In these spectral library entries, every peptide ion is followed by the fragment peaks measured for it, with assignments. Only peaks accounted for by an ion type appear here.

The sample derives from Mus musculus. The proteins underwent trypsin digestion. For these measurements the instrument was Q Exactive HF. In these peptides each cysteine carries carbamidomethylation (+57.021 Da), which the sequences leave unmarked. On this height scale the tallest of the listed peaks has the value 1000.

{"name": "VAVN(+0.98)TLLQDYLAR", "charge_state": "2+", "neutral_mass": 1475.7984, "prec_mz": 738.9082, "mz": [136.08, 143.12, 158.09, 171.11, 175.12, 187.14, 215.10, 215.14, 217.08, 229.13, 244.09, 246.16, 251.10, 270.18, 279.10, 286.14, 298.14, 312.16, 316.15, 330.17, 357.18, 359.24, 385.21, 387.19, 392.18, 407.16, 429.23, 468.25, 522.30, 637.33, 747.38, 748.36, 765.39, 861.44, 878.47, 991.56, 1092.61, 1189.63, 1190.60, 1207.63, 1306.70], "intensity": [37, 274, 24, 399, 156, 46, 59, 40, 48, 30, 30, 63, 29, 32, 17, 75, 83, 80, 108, 51, 26, 46, 37, 75, 14, 14, 19, 18, 397, 225, 38, 64, 546, 19, 1000, 319, 429, 57, 21, 548, 96], "annotation": ["imm(Y)", "a(2)", "y(1)-NH3", "b(2)", "y(1)", "TL-CO internal", "VN(+0.98) internal", "TL internal", "N(+0.98)T internal", "y(2)-NH3", "QD internal", "y(2)", "DY-CO internal", "b(3)", "DY internal", "AVN(+0.98) internal", "VN(+0.98)T-H2O internal", "N(+0.98)TL-H2O internal", "VN(+0.98)T internal", "N(+0.98)TL internal", "LQD internal", "y(3)", "b(4)", "AVN(+0.98)T internal", "DYL internal", "QDY internal", "VN(+0.98)TL internal", "b(5)-H2O", "y(4)", "y(5)", "y(6)-H2O", "y(6)-NH3", "y(6)", "y(7)-NH3", "y(7)", "y(8)", "y(9)", "y(10)-H2O", "y(10)-NH3", "y(10)", "y(11)"]}
Conf.: 99%